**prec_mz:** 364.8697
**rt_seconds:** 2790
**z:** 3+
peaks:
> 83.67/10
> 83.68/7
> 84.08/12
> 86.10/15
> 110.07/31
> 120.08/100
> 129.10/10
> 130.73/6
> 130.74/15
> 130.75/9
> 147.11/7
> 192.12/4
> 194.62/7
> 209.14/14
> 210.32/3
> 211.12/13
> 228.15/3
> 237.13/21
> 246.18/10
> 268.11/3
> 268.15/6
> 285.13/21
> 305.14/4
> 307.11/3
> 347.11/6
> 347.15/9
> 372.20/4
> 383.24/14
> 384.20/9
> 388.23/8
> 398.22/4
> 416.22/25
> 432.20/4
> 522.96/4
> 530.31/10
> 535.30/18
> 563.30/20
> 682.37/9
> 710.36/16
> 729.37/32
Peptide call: ARTSFFHVK
Conf.: 99%
Could also be: none close
Calculated mass: 1091.5876 Da
Precursor error: -0.3 ppm
Cleavages seen: 6 of 8
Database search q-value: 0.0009
Measured neutral mass: 1091.587 Da
Order not shown by the fragments: A1-R2, T3-S4
Fragment matches: y1 147.11, y2 246.18, y3 383.24, y3++ 192.12, y4 530.31, b2 228.15, b4 416.22, b5 563.30, b6 710.36, y1-H2O 129.10, b2-NH3 211.12, b4-H2O 398.22, a4 388.23, a5 535.30, a6 682.37, internal HV-CO 209.14, internal HV 237.13, internal FH 285.13, internal FHV 384.20, internal FFH 432.20, K-NH3 immonium 84.08, H immonium 110.07, F immonium 120.08

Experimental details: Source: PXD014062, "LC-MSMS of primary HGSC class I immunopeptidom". Organism: Homo sapiens. Recorded for this sample: material: ovarian tumor tissue; clinical group: high-grade serous ovarian carcinoma; extract: MHC class I immunoprecipitated peptides (W6/32). The peptides were analyzed without enzymatic digestion. Mass spectrometer used: Q Exactive HF.